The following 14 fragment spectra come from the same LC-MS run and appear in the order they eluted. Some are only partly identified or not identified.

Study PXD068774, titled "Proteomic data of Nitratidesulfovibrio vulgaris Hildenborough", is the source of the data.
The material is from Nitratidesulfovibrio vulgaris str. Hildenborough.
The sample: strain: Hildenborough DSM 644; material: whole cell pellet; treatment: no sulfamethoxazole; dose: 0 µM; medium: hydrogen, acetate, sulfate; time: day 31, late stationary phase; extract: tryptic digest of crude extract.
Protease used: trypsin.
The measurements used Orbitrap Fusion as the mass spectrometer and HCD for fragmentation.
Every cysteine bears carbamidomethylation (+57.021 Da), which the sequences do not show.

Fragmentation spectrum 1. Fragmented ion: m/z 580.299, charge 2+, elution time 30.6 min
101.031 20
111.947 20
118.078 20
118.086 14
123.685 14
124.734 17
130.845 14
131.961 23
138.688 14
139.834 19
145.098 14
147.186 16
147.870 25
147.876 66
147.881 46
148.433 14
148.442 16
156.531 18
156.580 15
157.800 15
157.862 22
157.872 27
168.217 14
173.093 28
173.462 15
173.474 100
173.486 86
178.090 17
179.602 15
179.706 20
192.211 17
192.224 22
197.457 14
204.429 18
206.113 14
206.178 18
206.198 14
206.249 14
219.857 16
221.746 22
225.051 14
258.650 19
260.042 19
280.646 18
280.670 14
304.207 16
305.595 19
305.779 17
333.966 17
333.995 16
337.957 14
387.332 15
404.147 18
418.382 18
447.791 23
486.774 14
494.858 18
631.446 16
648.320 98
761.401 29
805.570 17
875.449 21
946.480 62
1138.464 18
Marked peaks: y6 648.320; y7 +I 761.401; y8 +N 875.449; y9 +A 946.480
Leading candidate: VNANIGTSPMR
Probability: 90%
Explained intensity: 14%
Bond coverage: 4 of 10
Protein match: Phosphomethylpyrimidine synthase (thiC, Q72C73)
Order not shown by the fragments: V1-N2, G6-R11

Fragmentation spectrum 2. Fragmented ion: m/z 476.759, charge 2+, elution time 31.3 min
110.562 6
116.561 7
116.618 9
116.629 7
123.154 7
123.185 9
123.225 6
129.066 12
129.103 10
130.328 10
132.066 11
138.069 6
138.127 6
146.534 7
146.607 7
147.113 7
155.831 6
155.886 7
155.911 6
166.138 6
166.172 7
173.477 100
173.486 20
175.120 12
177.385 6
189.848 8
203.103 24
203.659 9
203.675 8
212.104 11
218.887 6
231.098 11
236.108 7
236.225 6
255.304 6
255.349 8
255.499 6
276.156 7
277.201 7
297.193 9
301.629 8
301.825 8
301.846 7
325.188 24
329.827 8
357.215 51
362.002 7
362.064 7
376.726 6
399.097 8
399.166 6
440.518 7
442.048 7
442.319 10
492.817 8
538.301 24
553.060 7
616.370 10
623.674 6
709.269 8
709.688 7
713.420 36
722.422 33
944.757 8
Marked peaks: y1 +K 147.113; y2 +E 276.156; y6 616.370; y7 +P 713.420; y7(2+) 357.215; y1-H2O 129.103; a2 212.104
Leading candidate: (-17.03)-QQPGGIIEK
Probability: 95%
Explained intensity: 18%
Bond coverage: 4 of 8
Protein match: Large ribosomal subunit protein uL24 (rplX, Q72CG9)
Order not shown by the fragments: Q1-Q2, G4-I7

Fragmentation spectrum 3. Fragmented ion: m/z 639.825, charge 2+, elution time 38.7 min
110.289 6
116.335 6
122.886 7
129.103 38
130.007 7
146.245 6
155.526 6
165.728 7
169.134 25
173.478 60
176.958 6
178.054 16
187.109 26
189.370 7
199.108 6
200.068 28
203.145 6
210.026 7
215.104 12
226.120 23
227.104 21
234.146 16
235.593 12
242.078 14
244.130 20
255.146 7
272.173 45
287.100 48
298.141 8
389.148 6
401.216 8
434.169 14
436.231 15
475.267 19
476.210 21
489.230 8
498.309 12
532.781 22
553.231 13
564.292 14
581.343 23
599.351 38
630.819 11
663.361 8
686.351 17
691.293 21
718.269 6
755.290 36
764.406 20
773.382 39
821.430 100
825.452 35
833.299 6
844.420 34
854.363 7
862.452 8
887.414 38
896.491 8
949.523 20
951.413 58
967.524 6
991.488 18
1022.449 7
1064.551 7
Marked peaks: y4 436.231; y5 +Q 564.292; y6 +V 663.361; y7 +T 764.406; y8 +G 821.430; y9 +K 949.523; y9(2+) 475.267; y10 +D 1064.551; y10(2+) 532.781; b2 +DV 215.104; a2 187.109; precursor-H2O(2+) 630.819
Leading candidate: DVDKGTVQFGGR
Probability: 99%
Explained intensity: 23%
Bond coverage: 7 of 11
Protein match: Lipoprotein, putative (DVU_2497, Q728V5)
Order not shown by the fragments: D1-V2, F9-R12
Further peaks fit a co-eluting peptide: KQVAATPEAAPVSDM(+15.99)GDSK (3+, m/z 639.98): y2 234.146; b5 498.309; y5 553.231; b6 599.351; y7 755.290; b8 825.452; y8 854.363; b9 896.491; y9 951.413; b10 967.524; y10 1022.449

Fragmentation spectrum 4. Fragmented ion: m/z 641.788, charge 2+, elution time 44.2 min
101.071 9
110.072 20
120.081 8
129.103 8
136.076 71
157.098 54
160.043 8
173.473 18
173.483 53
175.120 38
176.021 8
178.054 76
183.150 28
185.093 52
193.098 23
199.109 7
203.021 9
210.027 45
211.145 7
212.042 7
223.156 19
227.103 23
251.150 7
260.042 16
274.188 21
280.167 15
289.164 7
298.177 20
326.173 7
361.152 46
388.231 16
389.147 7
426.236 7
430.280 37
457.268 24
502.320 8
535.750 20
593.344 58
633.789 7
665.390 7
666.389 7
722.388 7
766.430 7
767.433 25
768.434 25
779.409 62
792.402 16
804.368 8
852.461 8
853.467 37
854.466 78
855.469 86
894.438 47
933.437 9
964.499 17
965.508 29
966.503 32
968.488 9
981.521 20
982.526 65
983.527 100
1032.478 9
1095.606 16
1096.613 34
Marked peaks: y1 +R 175.120; y2 +V 274.188; y4 +GV 430.280; y5 +Y 593.344; y6 +E 722.388; y7 +G 779.409; y8 +D 894.438; b4 389.147; a4 361.152; immonium Q 101.071; immonium Y 136.076
Leading candidate: (-17.03)-QGGYDGEYGVVR
Probability: 99%
Explained intensity: 24%
Bond coverage: 7 of 11
Protein match: DNA 3'-5' helicase (DVU_0453, Q72EW5)
Order not shown by the fragments: Q1-Y4, G9-V10

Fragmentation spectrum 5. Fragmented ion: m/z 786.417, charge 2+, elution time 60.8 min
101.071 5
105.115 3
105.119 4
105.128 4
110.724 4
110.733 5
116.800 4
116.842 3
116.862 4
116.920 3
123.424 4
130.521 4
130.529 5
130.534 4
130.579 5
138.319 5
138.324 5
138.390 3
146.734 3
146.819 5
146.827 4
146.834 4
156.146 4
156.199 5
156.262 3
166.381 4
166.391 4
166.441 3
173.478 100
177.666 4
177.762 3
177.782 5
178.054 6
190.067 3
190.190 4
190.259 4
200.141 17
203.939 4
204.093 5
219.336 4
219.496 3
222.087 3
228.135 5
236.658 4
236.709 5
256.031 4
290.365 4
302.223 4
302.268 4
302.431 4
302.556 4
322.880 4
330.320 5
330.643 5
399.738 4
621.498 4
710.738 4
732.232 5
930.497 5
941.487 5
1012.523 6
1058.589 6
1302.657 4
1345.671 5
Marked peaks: y8 930.497; y9 +K 1058.589; y11 +DE 1302.657
Leading candidate: AVVDEKEVDEVIAR
Probability: 60%

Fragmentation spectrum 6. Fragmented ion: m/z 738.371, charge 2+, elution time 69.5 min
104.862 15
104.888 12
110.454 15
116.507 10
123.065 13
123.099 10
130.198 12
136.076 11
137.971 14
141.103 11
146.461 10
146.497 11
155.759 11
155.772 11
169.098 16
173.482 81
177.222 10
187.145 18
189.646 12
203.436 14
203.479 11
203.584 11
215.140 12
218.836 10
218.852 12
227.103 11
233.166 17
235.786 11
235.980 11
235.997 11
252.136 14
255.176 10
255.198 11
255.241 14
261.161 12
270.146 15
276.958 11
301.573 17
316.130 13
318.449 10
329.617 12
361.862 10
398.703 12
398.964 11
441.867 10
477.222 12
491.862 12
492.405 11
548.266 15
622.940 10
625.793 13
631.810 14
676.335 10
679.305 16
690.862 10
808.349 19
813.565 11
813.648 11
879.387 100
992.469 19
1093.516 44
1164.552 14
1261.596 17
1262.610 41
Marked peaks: y4 477.222; y5 +A 548.266; y6 +M 679.305; y7 +E 808.349; y8 +A 879.387; y9 +I 992.469; y10 +T 1093.516; y11 +A 1164.552; y12 +P 1261.596; b2 +LT 215.140; a2 187.145; int TPA-H2O 252.136; int TPA 270.146
Leading candidate: LTPATIAEMAAACR
Probability: 99%
Explained intensity: 31%
Bond coverage: 9 of 13
Protein match: Gamma-glutamyl phosphate reductase (proA, Q72AN9)
Order not shown by the fragments: L1-T2, A11-R14

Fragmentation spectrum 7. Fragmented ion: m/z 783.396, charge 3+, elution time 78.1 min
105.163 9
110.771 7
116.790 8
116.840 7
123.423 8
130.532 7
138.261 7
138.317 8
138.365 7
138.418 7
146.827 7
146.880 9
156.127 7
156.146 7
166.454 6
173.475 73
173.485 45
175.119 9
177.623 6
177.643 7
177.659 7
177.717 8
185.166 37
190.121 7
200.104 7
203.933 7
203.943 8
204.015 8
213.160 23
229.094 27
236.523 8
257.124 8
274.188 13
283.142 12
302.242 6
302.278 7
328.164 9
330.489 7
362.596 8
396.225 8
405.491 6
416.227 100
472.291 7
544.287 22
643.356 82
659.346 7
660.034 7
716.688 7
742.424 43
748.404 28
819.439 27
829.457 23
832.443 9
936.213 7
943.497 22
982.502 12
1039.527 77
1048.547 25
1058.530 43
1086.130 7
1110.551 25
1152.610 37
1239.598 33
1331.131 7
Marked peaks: y1 +R 175.119; y4 +PGS 416.227; y5 +Q 544.287; y6 +V 643.356; y7 +V 742.424; y8 +S 829.457; y9 +N 943.497; y10 +D 1058.530; b2 +LV 213.160; y4-NH3(2+) 200.104; b6-H2O 659.346; a2 185.166; int QPG 283.142
Leading candidate: LVFTTDLGGDGTIDNSVVQPGSR
Probability: 90%
Explained intensity: 38%
Bond coverage: 9 of 22
Protein match: Hemolysin-type calcium-binding repeat protein (DVU_1012, Q72DB7)
Order not shown by the fragments: L1-V2, F3-I13, P20-S22
Further peaks fit a co-eluting peptide: NNVEFMVADEASLK (2+, m/z 783.88): b2 229.094; b3 328.164; y8 832.443; y10 1110.551; y11 1239.598

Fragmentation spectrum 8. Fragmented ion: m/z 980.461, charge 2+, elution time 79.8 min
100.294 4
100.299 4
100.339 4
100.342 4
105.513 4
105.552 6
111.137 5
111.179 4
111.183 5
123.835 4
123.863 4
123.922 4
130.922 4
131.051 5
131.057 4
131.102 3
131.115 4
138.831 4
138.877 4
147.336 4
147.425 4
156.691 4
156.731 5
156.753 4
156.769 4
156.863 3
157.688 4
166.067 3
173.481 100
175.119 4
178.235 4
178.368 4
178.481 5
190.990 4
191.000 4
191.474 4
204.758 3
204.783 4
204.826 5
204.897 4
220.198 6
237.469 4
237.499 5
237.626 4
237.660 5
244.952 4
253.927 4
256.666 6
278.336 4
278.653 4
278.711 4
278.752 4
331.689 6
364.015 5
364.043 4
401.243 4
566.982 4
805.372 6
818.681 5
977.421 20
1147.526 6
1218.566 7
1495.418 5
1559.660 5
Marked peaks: y1 +R 175.119; y7 805.372; y9 +GD 977.421; y11 +AV 1147.526; y12 +A 1218.566
Leading candidate: ELDEAALAAVGDVADESER
Probability: 90%
Explained intensity: 11%
Bond coverage: 5 of 18
Protein match: Glu/Leu/Phe/Val dehydrogenase family protein (DVU_0964, Q72DG5)
Order not shown by the fragments: E1-L7, A9-V10, G11-D12, V13-E18

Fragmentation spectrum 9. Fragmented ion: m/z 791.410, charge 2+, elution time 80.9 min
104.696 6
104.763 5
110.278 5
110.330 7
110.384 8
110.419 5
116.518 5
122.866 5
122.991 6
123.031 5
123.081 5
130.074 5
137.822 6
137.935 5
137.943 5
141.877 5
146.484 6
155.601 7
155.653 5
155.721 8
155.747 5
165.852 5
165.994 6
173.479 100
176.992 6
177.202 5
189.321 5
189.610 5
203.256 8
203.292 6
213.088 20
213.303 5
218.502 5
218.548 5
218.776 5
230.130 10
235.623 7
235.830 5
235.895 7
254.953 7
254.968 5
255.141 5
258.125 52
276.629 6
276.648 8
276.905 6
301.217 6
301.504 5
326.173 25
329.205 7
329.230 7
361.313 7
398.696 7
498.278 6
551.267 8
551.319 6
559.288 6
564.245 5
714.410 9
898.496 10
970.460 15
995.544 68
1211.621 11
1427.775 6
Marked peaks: y6 714.410; y8 +PS 898.496; y9 +P 995.544; y9(2+) 498.278; y11 +DT 1211.621; b2 +AW 258.125; a2 230.130; int PLD 326.173
Leading candidate: AWIDTPPSPLDIEK
Probability: 90%
Explained intensity: 30%
Bond coverage: 5 of 13
Protein match: Damage-control phosphatase ARMT1-like metal-binding domain-containing protein (DVU_1887, Q72AV3)
Order not shown by the fragments: A1-W2, D4-T5, P7-S8, P9-K14

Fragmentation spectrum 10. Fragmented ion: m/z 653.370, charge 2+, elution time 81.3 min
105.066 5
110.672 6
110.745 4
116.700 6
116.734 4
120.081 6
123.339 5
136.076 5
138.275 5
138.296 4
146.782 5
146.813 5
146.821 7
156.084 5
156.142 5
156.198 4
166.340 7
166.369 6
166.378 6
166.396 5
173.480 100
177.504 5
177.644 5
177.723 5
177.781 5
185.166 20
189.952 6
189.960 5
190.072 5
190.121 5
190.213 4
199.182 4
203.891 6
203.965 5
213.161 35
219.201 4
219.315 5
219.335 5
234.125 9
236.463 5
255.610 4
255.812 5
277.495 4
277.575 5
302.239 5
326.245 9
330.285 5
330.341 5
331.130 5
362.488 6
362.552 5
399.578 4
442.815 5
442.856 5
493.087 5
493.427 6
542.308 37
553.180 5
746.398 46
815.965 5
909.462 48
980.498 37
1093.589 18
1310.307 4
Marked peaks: y5 542.308; y7 +GF 746.398; y8 +Y 909.462; y9 +A 980.498; y10 +L 1093.589; b2 +VL 213.161; b3 +L 326.245; a2 185.166; immonium F 120.081; immonium Y 136.076
Leading candidate: VLLAYGFPGNVR
Probability: 90%
Explained intensity: 41%
Bond coverage: 5 of 11
Protein match: Sigma-54 dependent transcriptional regulator (DVU_2960, Q726Z6)
Order not shown by the fragments: V1-L2, G6-F7, P8-R12

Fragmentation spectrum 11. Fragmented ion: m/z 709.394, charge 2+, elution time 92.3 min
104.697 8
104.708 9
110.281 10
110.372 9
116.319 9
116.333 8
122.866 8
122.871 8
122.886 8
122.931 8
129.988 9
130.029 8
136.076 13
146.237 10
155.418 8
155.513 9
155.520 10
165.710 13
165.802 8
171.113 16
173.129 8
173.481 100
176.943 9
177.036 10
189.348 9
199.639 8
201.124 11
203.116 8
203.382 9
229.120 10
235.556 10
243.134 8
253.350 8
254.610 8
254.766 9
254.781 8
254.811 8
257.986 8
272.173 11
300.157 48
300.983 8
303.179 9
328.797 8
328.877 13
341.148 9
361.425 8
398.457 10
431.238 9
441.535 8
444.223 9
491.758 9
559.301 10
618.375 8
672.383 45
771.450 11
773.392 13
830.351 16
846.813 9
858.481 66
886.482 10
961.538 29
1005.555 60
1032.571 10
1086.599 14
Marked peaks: y4 431.238; y5 +Q 559.301; y6 +I 672.383; y7 +V 771.450; y8 +S 858.481; y9 +F 1005.555; b2 +LG 171.113; b3 +E 300.157
Leading candidate: LGEIFSVIQANAR
Probability: 99%
Explained intensity: 29%
Bond coverage: 8 of 12
Protein match: histidine kinase (DVU_3216, Q726D7)
Order not shown by the fragments: L1-G2, A10-R13

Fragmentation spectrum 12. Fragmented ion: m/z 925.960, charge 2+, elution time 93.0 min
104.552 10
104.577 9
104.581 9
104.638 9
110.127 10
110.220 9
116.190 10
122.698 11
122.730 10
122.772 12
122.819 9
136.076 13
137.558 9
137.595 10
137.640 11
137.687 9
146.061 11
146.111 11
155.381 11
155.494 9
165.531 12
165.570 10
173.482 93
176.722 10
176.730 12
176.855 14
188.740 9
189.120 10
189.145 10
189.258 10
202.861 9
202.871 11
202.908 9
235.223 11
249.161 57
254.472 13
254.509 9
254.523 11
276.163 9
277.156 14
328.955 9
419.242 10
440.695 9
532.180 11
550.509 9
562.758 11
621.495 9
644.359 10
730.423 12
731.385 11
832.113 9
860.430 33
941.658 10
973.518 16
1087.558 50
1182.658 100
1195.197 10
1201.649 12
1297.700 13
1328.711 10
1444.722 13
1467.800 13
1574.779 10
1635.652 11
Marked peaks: y3 +PFR 419.242; y6 +GPA 644.359; y7 +S 731.385; y8 +E 860.430; y9 +L 973.518; y10 +N 1087.558; y12 +QL 1328.711; y14 +MD 1574.779; b2 +YI 277.156; a2 249.161; immonium Y 136.076
Leading candidate: YIMDQLNLESGPAPFR
Probability: 99%
Explained intensity: 24%
Bond coverage: 8 of 15
Protein match: Flagellar motor switch protein FliG (fliG, Q72FA2)
Order not shown by the fragments: Y1-I2, M3-D4, Q5-L6, G11-A13, P14-R16

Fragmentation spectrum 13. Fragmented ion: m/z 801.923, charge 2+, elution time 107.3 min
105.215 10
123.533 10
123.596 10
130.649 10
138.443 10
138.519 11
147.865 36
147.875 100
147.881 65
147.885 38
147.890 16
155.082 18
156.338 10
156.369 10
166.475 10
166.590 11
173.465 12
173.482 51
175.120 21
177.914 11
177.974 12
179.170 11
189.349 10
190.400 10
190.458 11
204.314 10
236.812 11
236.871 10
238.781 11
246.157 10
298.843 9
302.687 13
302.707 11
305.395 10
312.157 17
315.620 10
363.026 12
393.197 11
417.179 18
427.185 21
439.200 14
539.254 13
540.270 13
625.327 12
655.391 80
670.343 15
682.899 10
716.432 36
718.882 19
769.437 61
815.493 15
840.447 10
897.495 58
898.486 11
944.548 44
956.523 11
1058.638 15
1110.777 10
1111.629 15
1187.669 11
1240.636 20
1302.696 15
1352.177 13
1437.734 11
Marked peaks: y1 +R 175.120; y6 716.432; y8 +EV 944.548; b2 +GP 155.082; b4 +FD 417.179
Leading candidate: GPFDEIEVSEILVR
Probability: 90%
Explained intensity: 11%
Bond coverage: 5 of 13
Protein match: tRNA (adenine(58)-N(1))-methyltransferase TrmI (DVU_3053, Q726Q3)
Order not shown by the fragments: G1-P2, F3-D4, E5-I6, E7-V8, S9-V13

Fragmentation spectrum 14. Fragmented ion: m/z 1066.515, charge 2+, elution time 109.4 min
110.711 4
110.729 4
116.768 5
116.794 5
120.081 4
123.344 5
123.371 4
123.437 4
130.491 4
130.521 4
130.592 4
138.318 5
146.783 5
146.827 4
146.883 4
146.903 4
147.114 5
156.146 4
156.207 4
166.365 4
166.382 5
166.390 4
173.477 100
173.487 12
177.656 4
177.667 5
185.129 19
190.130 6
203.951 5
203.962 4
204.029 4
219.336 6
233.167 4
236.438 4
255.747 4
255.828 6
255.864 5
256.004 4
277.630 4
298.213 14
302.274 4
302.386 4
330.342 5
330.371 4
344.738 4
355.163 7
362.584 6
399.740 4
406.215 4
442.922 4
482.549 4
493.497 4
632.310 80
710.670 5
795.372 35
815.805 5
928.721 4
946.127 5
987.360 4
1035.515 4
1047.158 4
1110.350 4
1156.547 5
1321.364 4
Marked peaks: y1 +K 147.114; y3 +QM 406.215; y5 +PE 632.310; y6 +Y 795.372; y9 +DFV 1156.547; b2 +IA 185.129; b3 +L 298.213; int PEQ 355.163; immonium F 120.081
Leading candidate: IALFSGCVQDFVYPEQMK
Probability: 90%
Explained intensity: 34%
Bond coverage: 7 of 17
Protein match: Iron-sulfur cluster-binding protein (DVU_3033, Q726S3)
Order not shown by the fragments: I1-A2, F4-Q9, D10-V12, P14-E15, Q16-M17